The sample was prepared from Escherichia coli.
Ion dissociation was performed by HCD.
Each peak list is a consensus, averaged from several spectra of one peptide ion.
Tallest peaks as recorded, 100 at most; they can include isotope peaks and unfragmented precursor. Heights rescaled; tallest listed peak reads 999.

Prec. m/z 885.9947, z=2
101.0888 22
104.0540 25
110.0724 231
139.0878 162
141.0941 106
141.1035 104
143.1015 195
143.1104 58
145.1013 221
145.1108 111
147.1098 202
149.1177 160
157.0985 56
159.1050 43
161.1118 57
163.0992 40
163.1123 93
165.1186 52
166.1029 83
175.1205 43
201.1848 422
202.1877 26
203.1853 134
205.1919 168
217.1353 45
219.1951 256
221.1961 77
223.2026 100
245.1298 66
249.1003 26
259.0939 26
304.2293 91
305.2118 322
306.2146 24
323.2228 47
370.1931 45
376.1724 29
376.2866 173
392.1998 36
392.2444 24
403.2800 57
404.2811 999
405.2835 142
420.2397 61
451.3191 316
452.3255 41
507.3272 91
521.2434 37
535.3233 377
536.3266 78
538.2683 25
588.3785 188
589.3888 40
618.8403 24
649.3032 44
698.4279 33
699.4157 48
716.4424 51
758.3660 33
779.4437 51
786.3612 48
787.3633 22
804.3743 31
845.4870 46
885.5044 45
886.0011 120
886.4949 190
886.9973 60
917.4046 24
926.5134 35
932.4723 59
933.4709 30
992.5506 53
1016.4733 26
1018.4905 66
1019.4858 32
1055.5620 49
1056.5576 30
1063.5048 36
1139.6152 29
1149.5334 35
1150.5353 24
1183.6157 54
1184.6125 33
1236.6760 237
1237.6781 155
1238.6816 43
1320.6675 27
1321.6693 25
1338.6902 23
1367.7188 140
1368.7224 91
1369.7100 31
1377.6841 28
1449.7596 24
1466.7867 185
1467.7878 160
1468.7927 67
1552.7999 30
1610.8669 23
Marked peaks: 404.2811 = b1, 535.3233 = b2, 305.2118 = tag ion, 451.3191 = y1, 1236.6760 = y7, 110.0724 = imm H, 886.4949 = prec^2 isotope, 588.3785 = y2, 376.2866 = a1, 1237.6781 = y7 isotope, 405.2835 = b1 isotope, 1367.7188 = y8, 886.0011 = prec^2, 1368.7224 = y8 isotope, 507.3272 = a2, 536.3266 = b2 isotope, 886.9973 = prec^2 2nd isotope, 1183.6157 = b7, 992.5506 = y5, 779.4437 = b4, 716.4424 = y3, 1055.5620 = b6, 786.3612 = internal PFFEQH, 699.4157 = y3-NH3, 845.4870 = y4, 649.3032 = internal PFFEQ, 1238.6816 = y7 2nd isotope, 452.3255 = y1 isotope, 589.3888 = y2 isotope, 521.2434 = internal PFFE, 392.1998 = internal PFF, 926.5134 = b5, 698.4279 = y3-H2O, 1184.6125 = b7 isotope, 1369.7100 = y8 2nd isotope, 1056.5576 = b6 isotope, 1139.6152 = y6, 376.1724 = internal MPF, 1320.6675 = b8, 104.0540 = imm M, 1321.6693 = b8 isotope, 618.8403 = y7^2, 306.2146 = tag ion isotope, 787.3633 = internal PFFEQH isotope
Match: [iTRAQ8plex]-VMPFFEQHK[iTRAQ8plex]
Assignment confidence: confident, 99%
Mods: an iTRAQ 8-plex tag on the N-terminus and an iTRAQ 8-plex tag on K9; Monoisotopic mass: 1769.9748 Da; Intensity explained: 52%; Bonds covered: 8 of 8; Protein match: Protein/nucleic acid deglycase 1 (hchA, P31658)